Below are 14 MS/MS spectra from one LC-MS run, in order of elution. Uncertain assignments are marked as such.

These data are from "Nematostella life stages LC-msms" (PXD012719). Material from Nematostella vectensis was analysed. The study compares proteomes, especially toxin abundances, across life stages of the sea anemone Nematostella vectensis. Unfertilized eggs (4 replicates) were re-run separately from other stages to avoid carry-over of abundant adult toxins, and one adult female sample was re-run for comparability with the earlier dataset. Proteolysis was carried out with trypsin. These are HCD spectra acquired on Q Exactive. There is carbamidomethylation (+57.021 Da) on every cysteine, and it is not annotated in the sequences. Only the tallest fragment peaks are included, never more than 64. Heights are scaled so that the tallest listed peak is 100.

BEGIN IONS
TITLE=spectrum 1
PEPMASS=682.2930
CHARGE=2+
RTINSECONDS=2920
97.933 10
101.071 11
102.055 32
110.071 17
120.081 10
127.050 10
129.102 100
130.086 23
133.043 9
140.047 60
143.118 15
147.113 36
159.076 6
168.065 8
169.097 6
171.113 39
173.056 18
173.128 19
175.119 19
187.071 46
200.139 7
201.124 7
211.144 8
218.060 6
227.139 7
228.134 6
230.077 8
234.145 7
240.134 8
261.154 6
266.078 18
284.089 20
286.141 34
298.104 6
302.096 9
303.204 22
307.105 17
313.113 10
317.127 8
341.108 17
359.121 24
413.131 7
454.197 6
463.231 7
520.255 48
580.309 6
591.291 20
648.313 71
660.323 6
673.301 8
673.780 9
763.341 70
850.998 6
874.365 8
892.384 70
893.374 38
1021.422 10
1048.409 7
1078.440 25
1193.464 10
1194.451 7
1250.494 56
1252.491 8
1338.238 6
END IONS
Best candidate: IGDGEEDGAGCGVK [confident]
Modified residues: only the fixed ones
Matched intensity: 69%
Bonds covered: 12 of 13
From protein: Thioredoxin-like protein 1 (NEMVEDRAFT_v1g165919, A7S3A4)
Residues whose order the peaks leave open: G12-V13
Ions assigned:
102.055: imm E
129.102: y1-H2O
130.086: y1-NH3
133.043: imm C(cam)
143.118: a2
147.113: y1
159.076: int. GE-CO
171.113: b2
173.056: int. GD
187.071: int. GE
218.060: int. GC
230.077: int. GDG
284.089: int. DGE-H2O
286.141: b3
302.096: int. DGE
303.204: y3
317.127: int. CGV
359.121: int. GDGE
454.197: b5-H2O
463.231: y4
520.255: y5
591.291: y6
648.313: y7
673.780: parent-NH3^2+
763.341: y8
874.365: y9-H2O
892.384: y9
1021.422: y10
1078.440: y11
1193.464: y12
1250.494: y13

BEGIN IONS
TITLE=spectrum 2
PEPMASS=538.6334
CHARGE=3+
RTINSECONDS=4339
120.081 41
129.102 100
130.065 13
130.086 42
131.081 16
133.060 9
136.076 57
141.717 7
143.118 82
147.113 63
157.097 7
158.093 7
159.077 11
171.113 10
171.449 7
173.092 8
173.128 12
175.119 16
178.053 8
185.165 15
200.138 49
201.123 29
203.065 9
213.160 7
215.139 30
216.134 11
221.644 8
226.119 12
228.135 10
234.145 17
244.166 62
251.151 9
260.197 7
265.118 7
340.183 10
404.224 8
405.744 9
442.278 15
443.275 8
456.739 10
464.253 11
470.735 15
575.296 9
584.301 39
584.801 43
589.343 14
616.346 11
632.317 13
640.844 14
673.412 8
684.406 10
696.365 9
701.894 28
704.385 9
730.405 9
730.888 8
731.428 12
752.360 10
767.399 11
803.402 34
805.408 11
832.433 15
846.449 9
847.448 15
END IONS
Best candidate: RVGVEFDHLNLVSK with an M+1 precursor [likely]
Ions assigned:
120.081: b2-NH3^2+
129.102: y1-H2O
130.086: y1-NH3
147.113: y1
215.139: y4-NH3^2+
216.134: y2-H2O
234.145: y2
405.744: y7^2+
470.735: b8^2+
575.296: b10-H2O^2+
584.301: b10^2+
584.801: b10^2+ iso1
632.317: b11-NH3^2+
640.844: b11^2+
673.412: y6
803.402: b7

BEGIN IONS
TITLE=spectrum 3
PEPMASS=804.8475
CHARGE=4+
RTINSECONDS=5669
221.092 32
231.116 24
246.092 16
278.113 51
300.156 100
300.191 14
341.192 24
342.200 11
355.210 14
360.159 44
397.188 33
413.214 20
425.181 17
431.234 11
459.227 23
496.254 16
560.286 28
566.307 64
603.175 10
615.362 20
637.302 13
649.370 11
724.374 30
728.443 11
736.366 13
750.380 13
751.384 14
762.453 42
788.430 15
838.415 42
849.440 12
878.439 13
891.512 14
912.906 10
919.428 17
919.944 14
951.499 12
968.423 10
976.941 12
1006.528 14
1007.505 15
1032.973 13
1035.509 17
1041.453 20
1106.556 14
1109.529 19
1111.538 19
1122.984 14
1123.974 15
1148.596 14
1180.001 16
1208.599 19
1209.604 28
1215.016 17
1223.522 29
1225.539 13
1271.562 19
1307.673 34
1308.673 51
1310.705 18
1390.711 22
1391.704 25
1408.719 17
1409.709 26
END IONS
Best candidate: GYGFVNMSNYEEACHAICCLNGTPQHGK with an M+2 precursor [probable]
Modified residues: only the fixed ones
Matched intensity: 33%
Bonds covered: 15 of 27
From protein: RRM domain-containing protein (NEMVEDRAFT_v1g214798, A7SN30)
Residues whose order the peaks leave open: G1-Y2, V5-M7, E12-I17, G22-T23, P24-Q25, H26-K28
Ions assigned:
221.092: b2
278.113: b3
341.192: y3
397.188: a4
425.181: b4
566.307: y5
724.374: y7
838.415: y8
951.499: y9
968.423: y17-NH3^2+
976.941: y17^2+
1041.453: y18^2+
1111.538: y10
1122.984: y19^2+
1180.001: y20^2+
1215.016: y21-NH3^2+
1223.522: y21^2+
1271.562: y11

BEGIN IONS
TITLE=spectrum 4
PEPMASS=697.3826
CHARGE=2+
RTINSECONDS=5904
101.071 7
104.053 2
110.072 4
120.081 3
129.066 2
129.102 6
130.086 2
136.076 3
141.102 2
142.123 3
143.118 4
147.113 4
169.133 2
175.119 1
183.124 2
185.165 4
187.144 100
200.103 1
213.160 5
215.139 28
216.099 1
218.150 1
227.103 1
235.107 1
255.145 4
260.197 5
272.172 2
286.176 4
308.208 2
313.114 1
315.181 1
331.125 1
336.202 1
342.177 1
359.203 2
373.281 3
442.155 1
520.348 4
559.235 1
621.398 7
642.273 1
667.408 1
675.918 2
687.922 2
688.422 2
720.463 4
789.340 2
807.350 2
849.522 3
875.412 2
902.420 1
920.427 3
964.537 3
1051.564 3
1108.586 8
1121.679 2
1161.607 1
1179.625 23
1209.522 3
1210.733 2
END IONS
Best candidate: TIAGSDEVTFILK [confident]
Modified residues: none
Matched intensity: 73%
Bonds covered: 10 of 12
From protein: Vitellogenin (NEMVEDRAFT_v1g205229, A7S177)
Residues whose order the peaks leave open: T1-I2, D6-E7
Ions assigned:
101.071: int. AG-CO
120.081: imm F
129.066: int. AG
129.102: y1-H2O
130.086: y1-NH3
147.113: y1
187.144: a2
215.139: b2
216.099: int. AGS
260.197: y2
286.176: b3
331.125: int. AGSD
373.281: y3
520.348: y4
621.398: y5
720.463: y6
964.537: y8
1051.564: y9
1108.586: y10
1161.607: y11-H2O
1179.625: y11

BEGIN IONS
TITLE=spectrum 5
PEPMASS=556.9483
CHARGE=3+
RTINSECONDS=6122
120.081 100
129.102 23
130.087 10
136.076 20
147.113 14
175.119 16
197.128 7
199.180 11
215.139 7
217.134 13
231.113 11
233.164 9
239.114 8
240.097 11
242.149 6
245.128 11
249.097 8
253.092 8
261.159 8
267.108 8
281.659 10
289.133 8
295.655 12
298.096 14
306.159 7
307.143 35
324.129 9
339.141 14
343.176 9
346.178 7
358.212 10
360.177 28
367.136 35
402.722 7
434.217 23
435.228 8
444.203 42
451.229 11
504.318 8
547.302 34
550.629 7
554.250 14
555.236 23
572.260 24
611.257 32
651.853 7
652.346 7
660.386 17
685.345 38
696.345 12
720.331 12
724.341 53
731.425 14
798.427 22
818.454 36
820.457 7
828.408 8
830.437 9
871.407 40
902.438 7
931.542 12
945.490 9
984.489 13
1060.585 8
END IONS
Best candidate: [+43.0058]-ADHPFLFLIQHCK [likely]
Ions assigned:
120.081: imm F
129.102: y1-H2O
130.087: y1-NH3
147.113: y1
217.134: int. PF-CO
233.164: int. FL-CO
242.149: int. IQ
245.128: int. PF
253.092: int. DH
261.159: int. FL
289.133: y2-H2O
298.096: int. HC
307.143: y2
339.141: a3
343.176: y5^2+
358.212: int. PFL
367.136: b3
444.203: y3
554.250: y4-H2O
555.236: y4-NH3
572.260: y4
611.257: b5
651.853: y10^2+
685.345: y5
696.345: a6
724.341: b6
798.427: y6
871.407: b7
945.490: y7
984.489: b8

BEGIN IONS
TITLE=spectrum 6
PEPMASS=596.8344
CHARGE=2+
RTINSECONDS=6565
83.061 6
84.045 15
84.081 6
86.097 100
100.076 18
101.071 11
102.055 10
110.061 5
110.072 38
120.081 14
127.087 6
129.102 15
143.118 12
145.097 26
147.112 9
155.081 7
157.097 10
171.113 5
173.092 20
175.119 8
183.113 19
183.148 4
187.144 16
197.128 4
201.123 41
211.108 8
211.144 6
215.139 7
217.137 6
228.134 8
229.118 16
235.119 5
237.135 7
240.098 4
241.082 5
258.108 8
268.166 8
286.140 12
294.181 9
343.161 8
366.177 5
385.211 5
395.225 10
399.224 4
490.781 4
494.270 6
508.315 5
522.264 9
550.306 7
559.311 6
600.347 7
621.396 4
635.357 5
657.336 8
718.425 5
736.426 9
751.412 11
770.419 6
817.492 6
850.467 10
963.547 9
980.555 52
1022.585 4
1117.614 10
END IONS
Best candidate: EVLNDLLTFK with an M+1 precursor [confident]
Modified residues: none
Matched intensity: 40%
Bonds covered: 8 of 9
From protein: LsmAD domain-containing protein (NEMVEDRAFT_v1g243962, A7SAG3)
Residues whose order the peaks leave open: E1-V2
Ions assigned:
84.045: imm E-H2O
84.081: imm K-NH3
86.097: imm L/I
102.055: a1
120.081: imm F
129.102: y1-H2O
147.112: y1
201.123: a2
211.108: b2-H2O
229.118: b2
294.181: y2
343.161: int. LND
395.225: y3
508.315: y4
621.396: y5
736.426: y6
850.467: y7
963.547: y8

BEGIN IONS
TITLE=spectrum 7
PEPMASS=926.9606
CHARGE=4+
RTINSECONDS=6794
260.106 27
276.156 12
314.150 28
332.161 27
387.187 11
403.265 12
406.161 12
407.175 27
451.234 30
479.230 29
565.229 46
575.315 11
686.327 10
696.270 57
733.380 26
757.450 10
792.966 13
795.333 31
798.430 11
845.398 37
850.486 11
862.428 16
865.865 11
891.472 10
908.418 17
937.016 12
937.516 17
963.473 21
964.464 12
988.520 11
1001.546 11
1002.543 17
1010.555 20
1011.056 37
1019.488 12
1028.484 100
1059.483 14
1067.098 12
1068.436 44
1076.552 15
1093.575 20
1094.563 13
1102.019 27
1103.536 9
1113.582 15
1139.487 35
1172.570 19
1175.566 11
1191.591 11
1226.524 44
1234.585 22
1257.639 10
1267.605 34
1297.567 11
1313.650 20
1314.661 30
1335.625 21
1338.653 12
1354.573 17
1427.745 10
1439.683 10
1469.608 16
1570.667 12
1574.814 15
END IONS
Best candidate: LKPAFIRPFGTITAANSSFLTDGASACLVMCEEK with an M+2 precursor [possible] / LKPAFIRPFGTITAAN[+0.9840]SSFLTDGASACLVMCEEK with an M+1 precursor [possible]
From protein: Trifunctional enzyme subunit beta, mitochondrial (NEMVEDRAFT_v1g120584, A7SJI9)
Ions assigned, taking the likeliest candidate:
276.156: y2
387.187: y3-H2O
565.229: y4
696.270: y5
757.450: b14^2+
792.966: b15^2+
795.333: y6
908.418: y7
937.016: b18^2+
937.516: b18^2+ iso1
1001.546: b19-H2O^2+
1010.555: b19^2+
1011.056: b19^2+ iso1
1067.098: b20^2+
1139.487: y9
1226.524: y10
1297.567: y11
1354.573: y12
1469.608: y13
1570.667: y14

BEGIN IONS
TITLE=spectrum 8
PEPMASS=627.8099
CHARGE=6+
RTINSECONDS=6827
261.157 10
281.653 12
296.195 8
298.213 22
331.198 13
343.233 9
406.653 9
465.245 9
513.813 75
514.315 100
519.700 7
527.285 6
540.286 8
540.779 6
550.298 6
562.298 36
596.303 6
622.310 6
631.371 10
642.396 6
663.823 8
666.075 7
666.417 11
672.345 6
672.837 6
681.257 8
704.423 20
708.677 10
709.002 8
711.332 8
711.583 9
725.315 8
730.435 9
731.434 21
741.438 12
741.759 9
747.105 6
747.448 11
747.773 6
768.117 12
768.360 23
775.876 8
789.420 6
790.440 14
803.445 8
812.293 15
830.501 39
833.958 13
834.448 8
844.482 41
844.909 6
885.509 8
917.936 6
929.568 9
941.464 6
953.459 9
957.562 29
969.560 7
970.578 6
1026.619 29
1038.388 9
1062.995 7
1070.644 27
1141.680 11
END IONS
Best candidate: QINKELYAHYTYLSMAFHFDRDDINLPGFNK with an M+1 precursor [probable]
Modified residues: none
Matched intensity: 16%
Bonds covered: 8 of 30
From protein: Ferritin (NEMVEDRAFT_v1g123261, A7SM22)
Residues whose order the peaks leave open: Q1-L13, S14-M15, F17-H18, F19-I24, N25-L26, G28-F29, N30-K31
Ions assigned:
261.157: y2
281.653: y5^2+
465.245: y4
540.286: b9-H2O^2+
540.779: b9-NH3^2+
562.298: y5
596.303: b5-NH3
622.310: b10-NH3^2+
672.345: b11-H2O^2+
672.837: b11-NH3^2+
708.677: y18^3+
775.876: y13^2+
789.420: y7
917.936: y15^2+
953.459: y16^2+

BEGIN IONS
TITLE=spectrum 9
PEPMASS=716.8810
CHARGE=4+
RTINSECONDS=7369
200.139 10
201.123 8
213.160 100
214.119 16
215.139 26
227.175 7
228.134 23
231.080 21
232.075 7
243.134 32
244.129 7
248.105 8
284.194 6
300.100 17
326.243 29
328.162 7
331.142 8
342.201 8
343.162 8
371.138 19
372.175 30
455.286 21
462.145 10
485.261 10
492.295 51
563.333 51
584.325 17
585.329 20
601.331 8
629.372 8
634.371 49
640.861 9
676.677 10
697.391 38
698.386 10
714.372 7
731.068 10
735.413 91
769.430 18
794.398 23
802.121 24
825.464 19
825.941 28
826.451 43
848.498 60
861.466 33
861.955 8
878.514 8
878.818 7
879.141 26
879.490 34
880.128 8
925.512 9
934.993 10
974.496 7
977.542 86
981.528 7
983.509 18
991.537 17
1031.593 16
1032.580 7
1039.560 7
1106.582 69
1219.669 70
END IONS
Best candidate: no reliable match

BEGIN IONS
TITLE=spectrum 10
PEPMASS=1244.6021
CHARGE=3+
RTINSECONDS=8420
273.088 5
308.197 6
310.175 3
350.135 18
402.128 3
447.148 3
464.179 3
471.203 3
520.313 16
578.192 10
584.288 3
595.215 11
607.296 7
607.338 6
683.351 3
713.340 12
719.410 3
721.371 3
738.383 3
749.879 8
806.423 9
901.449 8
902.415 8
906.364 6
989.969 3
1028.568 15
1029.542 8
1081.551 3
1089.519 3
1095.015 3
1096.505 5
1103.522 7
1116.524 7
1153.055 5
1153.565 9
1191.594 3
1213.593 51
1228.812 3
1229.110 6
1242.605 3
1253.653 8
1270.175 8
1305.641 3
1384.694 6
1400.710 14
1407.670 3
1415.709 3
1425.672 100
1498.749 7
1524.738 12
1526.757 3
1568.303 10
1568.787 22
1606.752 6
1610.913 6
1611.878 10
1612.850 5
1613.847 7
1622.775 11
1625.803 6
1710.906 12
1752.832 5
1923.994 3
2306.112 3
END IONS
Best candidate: YGEMNPPLPILHMEPQMN[+0.9840]LVPDPSQYMSPLYK with an M+1 precursor [possible] / YGEMNPPLPILHMEPQMNLVPDPSQYMSPLYK with an M+2 precursor [unlikely]
From protein: AAA+ ATPase domain-containing protein (NEMVEDRAFT_v1g175144, A7SWW2)
Ions assigned, taking the likeliest candidate:
308.197: int. PPL
310.175: y2
350.135: b3
520.313: y4
578.192: b5-NH3
595.215: b5
607.296: y10^2+
607.338: y5
713.340: y12^2+
721.371: y6-NH3
738.383: y6
901.449: y7
902.415: b8
989.969: b17^2+
1095.015: b19-H2O^2+
1116.524: y9
1153.565: b20^2+
1213.593: y10
1407.670: y12-H2O
1425.672: y12
1524.738: y13
1568.787: y27^2+
1622.775: b14
1625.803: y28^2+
1752.832: y15
2306.112: b20

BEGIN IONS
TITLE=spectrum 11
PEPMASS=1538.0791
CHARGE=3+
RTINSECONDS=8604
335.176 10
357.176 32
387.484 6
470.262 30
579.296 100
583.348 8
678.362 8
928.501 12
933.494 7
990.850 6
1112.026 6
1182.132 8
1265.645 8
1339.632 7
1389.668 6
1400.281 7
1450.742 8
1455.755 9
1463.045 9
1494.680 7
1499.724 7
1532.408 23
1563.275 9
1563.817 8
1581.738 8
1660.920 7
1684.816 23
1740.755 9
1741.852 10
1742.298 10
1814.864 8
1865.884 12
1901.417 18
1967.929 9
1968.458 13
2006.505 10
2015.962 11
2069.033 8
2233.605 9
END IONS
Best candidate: VQEILNDAVFDEDHDELVIVKDIEMFSLCEHHLVPFMGK with an M+1 precursor [likely] / VQEILN[+0.9840]DAVFDEDHDELVIVKDIEMFSLCEHHLVPFMGK [unlikely]
From protein: GTP cyclohydrolase 1 (NEMVEDRAFT_v1g199909, A7RNY6)
Ions assigned, taking the likeliest candidate:
335.176: y3
357.176: b3
470.262: b4
579.296: y5
583.348: b5
678.362: y6
928.501: y8
1265.645: y21^2+
1684.816: y14-NH3
1740.755: b15
1741.852: y29^2+
1814.864: y15-H2O

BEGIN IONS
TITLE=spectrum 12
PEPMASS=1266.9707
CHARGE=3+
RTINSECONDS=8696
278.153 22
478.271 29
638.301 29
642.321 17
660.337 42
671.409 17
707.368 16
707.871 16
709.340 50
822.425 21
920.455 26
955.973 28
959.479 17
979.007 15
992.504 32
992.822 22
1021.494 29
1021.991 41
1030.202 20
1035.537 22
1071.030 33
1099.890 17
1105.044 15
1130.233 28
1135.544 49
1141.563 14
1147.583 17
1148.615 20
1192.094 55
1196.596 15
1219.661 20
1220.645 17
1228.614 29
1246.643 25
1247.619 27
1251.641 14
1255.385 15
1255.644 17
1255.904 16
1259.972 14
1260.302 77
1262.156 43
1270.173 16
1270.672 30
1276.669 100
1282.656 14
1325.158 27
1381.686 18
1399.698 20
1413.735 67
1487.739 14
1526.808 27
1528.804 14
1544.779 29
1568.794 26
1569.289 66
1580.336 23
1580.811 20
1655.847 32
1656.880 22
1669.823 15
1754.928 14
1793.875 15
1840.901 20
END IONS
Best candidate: LPFTSNPNKFEGLAAHDAMVELHGALNVIACSLMK with an M+3 precursor [probable] / LPFTSNPN[+0.9840]KFEGLAAHDAMVELHGALNVIACSLMK with an M+2 precursor [unlikely]
Modified residues: only the fixed ones
Matched intensity: 60%
Bonds covered: 17 of 34
Residues whose order the peaks leave open: L1-N6, P7-A15, H16-D17, N27-V28, S32-L33, M34-K35
Ions assigned, taking the likeliest candidate:
278.153: y2
478.271: y4
638.301: y5
642.321: b6-H2O
660.337: b6
707.368: y13^2+
707.871: y13^2+ iso1
709.340: y6
822.425: y7
920.455: b17^2+
955.973: b18^2+
979.007: y18^2+
1021.494: b19^2+
1021.991: b19^2+ iso1
1035.537: y9
1071.030: b20^2+
1105.044: y20^2+
1135.544: b21^2+
1148.615: y10
1192.094: b22^2+
1219.661: y11
1259.972: parent-H2O^3+
1260.302: parent-NH3^3+
1276.669: y12
1413.735: y13
1487.739: b28^2+
1526.808: y14
1568.794: y29^2+
1569.289: y29^2+ iso1
1655.847: y15
1754.928: y16

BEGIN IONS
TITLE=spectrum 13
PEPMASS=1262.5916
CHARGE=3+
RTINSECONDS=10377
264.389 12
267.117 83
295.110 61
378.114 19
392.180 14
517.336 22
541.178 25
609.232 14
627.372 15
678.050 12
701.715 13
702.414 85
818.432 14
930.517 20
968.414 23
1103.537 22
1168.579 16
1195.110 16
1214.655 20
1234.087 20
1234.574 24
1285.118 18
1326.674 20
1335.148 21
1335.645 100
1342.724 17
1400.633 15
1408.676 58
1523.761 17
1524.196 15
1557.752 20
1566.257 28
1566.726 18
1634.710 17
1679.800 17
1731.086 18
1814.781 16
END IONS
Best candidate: YMMDLSNLFTTMMTQYNEQVQHFIDGQGSILK with an M+2 precursor [probable]
Modified residues: none
Matched intensity: 64%
Bonds covered: 12 of 31
From protein: Kinesin motor domain-containing protein (NEMVEDRAFT_v1g238203, A7RH21)
Residues whose order the peaks leave open: Y1-M2, L5-L8, M13-V20, H22-F23, I24-D25, G26-Q27, G28-K32
Ions assigned:
267.117: a2
295.110: b2
378.114: int. MMD
517.336: y5
541.178: b4
627.372: y6-H2O
702.414: y7
930.517: y9
968.414: b8
1168.579: y20^2+
1214.655: y11
1234.087: y21^2+
1335.148: y23^2+
1335.645: y23^2+ iso1
1342.724: y12
1408.676: y24^2+
1679.800: y29^2+

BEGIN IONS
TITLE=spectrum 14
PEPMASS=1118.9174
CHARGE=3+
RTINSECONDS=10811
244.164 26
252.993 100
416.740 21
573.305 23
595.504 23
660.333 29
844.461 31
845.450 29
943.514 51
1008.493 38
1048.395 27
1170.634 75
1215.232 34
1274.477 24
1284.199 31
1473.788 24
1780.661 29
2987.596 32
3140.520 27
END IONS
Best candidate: VFEFIDNNPFVVMLDVGFVNLVAISSQNPK with an M+2 precursor [possible]
Ions assigned:
244.164: y2
573.305: y5
660.333: y6
844.461: y8
943.514: y9
1170.634: y11
1473.788: y14